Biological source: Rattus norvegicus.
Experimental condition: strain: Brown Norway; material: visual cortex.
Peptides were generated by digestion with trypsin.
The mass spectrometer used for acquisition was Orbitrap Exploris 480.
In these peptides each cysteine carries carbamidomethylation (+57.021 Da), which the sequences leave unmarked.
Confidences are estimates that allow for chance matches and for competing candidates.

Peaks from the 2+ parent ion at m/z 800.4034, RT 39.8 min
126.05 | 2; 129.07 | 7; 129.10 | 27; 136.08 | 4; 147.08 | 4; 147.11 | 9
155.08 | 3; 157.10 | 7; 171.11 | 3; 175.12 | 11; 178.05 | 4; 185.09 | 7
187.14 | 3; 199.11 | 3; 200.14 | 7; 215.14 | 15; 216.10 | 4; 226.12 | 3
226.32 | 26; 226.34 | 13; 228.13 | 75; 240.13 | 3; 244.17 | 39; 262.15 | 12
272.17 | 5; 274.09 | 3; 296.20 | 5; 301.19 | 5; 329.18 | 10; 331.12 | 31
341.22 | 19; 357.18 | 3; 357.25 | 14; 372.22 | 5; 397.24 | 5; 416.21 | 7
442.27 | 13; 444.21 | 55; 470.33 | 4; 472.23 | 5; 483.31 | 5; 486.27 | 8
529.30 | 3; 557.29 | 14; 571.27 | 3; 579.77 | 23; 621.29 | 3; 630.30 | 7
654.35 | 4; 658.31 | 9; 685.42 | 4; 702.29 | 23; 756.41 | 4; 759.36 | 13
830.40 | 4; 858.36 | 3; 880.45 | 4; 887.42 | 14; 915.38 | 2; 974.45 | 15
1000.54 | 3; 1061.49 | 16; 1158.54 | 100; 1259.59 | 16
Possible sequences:
1) LNITPSSGATGN(+0.98)NAGPK - fairly high
2) LNITPSSGATGNN(+0.98)AGPK - very low
Positional isomers that this scan does not fully resolve.
Mods: deamidation on N12
Share of listed intensity explained: 63%
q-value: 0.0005
Residues whose order the peaks leave open: L1-N2, G11-N12
Fragment ions (first sequence): 129.07 (GA internal); 129.10 (y1-H2O); 147.11 (y1); 155.08 (GP internal); 157.10 (PS-CO internal); 171.11 (TP-CO internal); 185.09 (PS internal); 187.14 (IT-CO internal); 199.11 (TP internal); 200.14 (a2); 215.14 (IT internal); 216.10 (SGA internal); 226.12 (AGP internal); 228.13 (b2); 244.17 (y2); 301.19 (y3); 329.18 (NIT internal); 341.22 (b3); 372.22 (y4); 442.27 (b4); 486.27 (y5); 579.77 (y13 2+); 621.29 (y14-H2O 2+); 630.30 (y14 2+); 658.31 (y7); 759.36 (y8); 830.40 (y9); 887.42 (y10); 974.45 (y11); 1061.49 (y12); 1158.54 (y13); 1259.59 (y14)